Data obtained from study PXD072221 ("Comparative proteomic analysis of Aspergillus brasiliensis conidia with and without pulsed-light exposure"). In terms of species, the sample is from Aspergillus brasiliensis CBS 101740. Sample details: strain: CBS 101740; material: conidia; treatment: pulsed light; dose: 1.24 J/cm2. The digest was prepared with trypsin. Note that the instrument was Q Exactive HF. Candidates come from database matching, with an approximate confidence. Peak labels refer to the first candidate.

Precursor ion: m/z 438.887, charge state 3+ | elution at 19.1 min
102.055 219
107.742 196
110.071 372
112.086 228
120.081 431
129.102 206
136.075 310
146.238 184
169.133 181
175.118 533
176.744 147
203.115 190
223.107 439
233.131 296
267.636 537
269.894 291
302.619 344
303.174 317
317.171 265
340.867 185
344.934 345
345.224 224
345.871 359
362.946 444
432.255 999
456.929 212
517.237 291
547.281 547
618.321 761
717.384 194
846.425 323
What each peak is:
175.118 → y1
345.224 → y3
432.255 → y4
547.281 → y5
618.321 → y6
717.384 → y7
846.425 → y8
233.131 → a2
102.055 → imm. E
110.071 → imm. H
112.086 → imm. R-NH3
Putative IDs:
  M(ox)LAHEVADSGLR: confident, 99%
Formula: C54H91N17O19S | Calculated mass: 1313.6398 Da | Intensity explained: 44% | Bonds covered: 7 of 11 | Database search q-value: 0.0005 | Neutral mass: 1313.639 Da | Order taken from the database: M1-H4, G10-L11